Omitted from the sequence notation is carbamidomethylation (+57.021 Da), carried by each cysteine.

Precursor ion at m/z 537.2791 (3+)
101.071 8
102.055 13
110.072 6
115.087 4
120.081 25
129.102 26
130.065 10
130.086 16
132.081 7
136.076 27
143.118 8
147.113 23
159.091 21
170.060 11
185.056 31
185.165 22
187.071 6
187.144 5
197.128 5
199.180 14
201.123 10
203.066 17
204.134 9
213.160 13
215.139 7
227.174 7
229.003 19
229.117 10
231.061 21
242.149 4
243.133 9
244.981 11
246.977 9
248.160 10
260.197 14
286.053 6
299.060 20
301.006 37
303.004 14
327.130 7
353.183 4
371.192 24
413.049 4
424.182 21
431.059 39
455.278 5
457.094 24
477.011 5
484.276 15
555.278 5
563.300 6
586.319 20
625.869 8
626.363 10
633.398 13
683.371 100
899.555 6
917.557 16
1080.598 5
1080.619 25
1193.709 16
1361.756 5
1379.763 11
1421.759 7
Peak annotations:
mz,ion
147.113,y1
248.160,y2
917.557,y7
1080.619,y8
1193.709,y9
625.869,y10^2
1379.763,y11
231.061,b2
129.102,y1-H2O
130.086,y1-NH3
899.555,y7-H2O
1361.756,y11-H2O
203.066,a2
102.055,imm. E
136.076,imm. Y
159.091,imm. W
Match: DDEGLYTLRIWTK (near certain, 99%)
PTMs: none | Elemental formula: C73H112N18O23 | Calculated monoisotopic mass: 1608.8148 Da | Precursor mass error: +0.4 ppm | Backbone bonds with an ion: 7 of 12 | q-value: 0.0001 | Organism: Danio rerio

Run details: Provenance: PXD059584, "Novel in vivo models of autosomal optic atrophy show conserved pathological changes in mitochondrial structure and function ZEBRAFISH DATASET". Biological source: Danio rerio. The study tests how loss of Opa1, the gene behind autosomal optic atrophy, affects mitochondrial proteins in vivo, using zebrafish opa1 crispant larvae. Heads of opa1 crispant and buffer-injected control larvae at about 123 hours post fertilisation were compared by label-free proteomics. Experimental condition: material: larval heads. Cleavage enzyme: trypsin. Instrument: Q Exactive. The software merged each recognised isotope cluster into one peak at charge 1.